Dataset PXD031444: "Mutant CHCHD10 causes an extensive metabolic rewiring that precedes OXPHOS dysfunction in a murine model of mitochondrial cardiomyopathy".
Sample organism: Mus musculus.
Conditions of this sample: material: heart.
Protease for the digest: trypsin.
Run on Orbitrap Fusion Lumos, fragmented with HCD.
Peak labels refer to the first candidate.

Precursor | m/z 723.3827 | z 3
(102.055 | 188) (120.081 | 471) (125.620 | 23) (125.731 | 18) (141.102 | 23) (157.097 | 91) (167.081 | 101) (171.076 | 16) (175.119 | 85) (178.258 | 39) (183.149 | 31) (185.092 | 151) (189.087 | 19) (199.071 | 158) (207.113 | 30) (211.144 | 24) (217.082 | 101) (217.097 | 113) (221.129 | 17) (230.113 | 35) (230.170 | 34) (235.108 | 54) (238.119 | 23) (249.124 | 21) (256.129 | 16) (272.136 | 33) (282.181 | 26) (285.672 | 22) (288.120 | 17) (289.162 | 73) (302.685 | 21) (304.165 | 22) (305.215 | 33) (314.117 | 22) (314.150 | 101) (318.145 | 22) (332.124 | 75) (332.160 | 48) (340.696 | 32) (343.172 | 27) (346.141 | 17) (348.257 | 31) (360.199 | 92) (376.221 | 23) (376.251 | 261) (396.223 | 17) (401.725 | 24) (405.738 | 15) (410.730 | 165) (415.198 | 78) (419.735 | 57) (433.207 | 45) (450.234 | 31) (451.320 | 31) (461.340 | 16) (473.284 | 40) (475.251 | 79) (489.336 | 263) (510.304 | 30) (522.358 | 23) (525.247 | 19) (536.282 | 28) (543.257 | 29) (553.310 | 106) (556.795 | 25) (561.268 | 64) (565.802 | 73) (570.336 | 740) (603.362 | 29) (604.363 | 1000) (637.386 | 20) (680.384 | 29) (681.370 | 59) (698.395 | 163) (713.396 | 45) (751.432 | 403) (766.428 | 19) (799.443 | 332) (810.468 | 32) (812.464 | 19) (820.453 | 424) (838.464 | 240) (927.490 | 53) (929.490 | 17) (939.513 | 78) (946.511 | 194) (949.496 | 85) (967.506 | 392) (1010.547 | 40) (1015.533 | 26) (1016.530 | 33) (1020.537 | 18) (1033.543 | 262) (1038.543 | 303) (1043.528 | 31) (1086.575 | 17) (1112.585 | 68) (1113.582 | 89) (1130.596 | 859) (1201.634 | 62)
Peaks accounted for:
175.119  y1+
289.162  y2+
360.199  y3+
473.284  y4+
570.336  y5+
285.672  y5++
698.395  y6+
799.443  y7+
946.511  y8+
1033.543  y9+
1130.596  y10+
565.802  y10++
1201.634  y11+
376.251  b1+
489.336  b2+
604.363  b3+
751.432  b4+
838.464  b5+
967.506  b6+
1038.543  b7+
272.136  y2-NH3+
343.172  y3-NH3+
553.310  y5-NH3+
681.370  y6-NH3+
929.490  y8-NH3+
1015.533  y9-H2O+
1112.585  y10-H2O+
556.795  y10-H2O++
820.453  b5-H2O+
949.496  b6-H2O+
1020.537  b7-H2O+
348.257  a1+
461.340  a2+
810.468  a5+
939.513  a6+
1010.547  a7+
157.097  internal-PS-CO
167.081  internal-PS-H2O
183.149  internal-PL-CO
185.092  internal-PS
189.087  internal-SE-CO
199.071  internal-SE-H2O
207.113  internal-FS-CO
211.144  internal-PL
217.082  internal-SE
217.097  internal-FS-H2O
221.129  internal-FT-CO
230.113  internal-TQ
235.108  internal-FS
238.119  internal-APS-H2O
249.124  internal-FT
256.129  internal-APS
282.181  internal-PLA
288.120  internal-SEA
314.150  internal-PSF-H2O
332.160  internal-PSF
396.223  internal-PLAN
433.207  internal-PSFT
561.268  internal-PSFTQ
102.055  E immonium
120.081  F immonium
305.215  tag ion
1113.582  y10-H2O+ isotope
Shortlist:
1) (tmtpro)-ALDFSEAPSFTQPLANR - 99%
PTMs: a TMTpro tag on the N-terminus; Theoretical neutral mass: 2167.1234 Da; Intensity explained: 87%; Bonds covered: 16 of 16; Source protein: Myosin-binding protein C, cardiac-type (Mybpc3, O70468); Position in protein: 1170-1186; Species: Mus musculus; Neutral mass: 2167.126 Da; Order taken from the database: none
Likely co-fragmented peptide: (tmtpro)-GFGFVDFNSEEDAK(tmtpro)/3 at m/z 724.04, with y1+ 451.320, y2+ 522.358, y3+ 637.386, b4+ 713.396, y4+ 766.428, b5+ 812.464, b6+ 927.490